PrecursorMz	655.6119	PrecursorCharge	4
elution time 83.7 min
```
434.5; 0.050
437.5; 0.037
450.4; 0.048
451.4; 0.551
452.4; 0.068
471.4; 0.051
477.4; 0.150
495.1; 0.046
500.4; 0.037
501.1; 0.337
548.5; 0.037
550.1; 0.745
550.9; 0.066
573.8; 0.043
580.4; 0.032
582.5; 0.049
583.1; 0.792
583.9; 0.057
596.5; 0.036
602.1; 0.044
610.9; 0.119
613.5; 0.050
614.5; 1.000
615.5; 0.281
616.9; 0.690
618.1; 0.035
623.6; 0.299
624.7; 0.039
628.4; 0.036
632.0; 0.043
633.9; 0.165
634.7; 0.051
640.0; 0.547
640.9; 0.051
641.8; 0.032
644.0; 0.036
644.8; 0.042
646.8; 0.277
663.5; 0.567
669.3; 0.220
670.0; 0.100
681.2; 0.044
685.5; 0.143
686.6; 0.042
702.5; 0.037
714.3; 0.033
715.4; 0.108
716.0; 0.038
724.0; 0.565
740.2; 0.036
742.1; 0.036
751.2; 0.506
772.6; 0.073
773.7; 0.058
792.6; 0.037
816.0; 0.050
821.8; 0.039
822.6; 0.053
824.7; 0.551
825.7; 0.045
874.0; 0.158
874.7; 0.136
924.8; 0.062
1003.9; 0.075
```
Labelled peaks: 451.4 y(1)+ +K(tmtpro) | 614.5 y(2)+ +Y | 685.5 y(3)+ +A | 772.6 y(4)+ +S | 715.4 b(7)++ | 751.2 b(8)++ +A | 824.7 b(9)++ +F | 874.0 b(10)++ +V | 452.4 y(1)+ isotope | 615.5 y(2)+ isotope | 686.6 y(3)+ isotope
Sequence: (tmtpro)-GEFDDK(tmtpro)EAFVTSAYK(tmtpro), 0.99
Modifications: a TMTpro tag on the N-terminus, a TMTpro tag on K6 and a TMTpro tag on K15 | Molecular formula: C101[13C]21H186N20[15N]6O36 | Precursor mass error: +5.2 ppm | Matched intensity: 32% | Cleavages seen: 8 of 14 | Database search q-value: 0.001 | Protein: Nuclear speckle splicing regulatory protein 1 (NSRP1, Q9H0G5)

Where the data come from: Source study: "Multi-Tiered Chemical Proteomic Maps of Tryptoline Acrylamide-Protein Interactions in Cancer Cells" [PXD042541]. The origin of the sample is Homo sapiens. Recorded for this sample: strain: Ramos; material: cells. Protein cleavage by trypsin. Dissociation method: CID. Fragment m/z values are accurate only to about 0.5.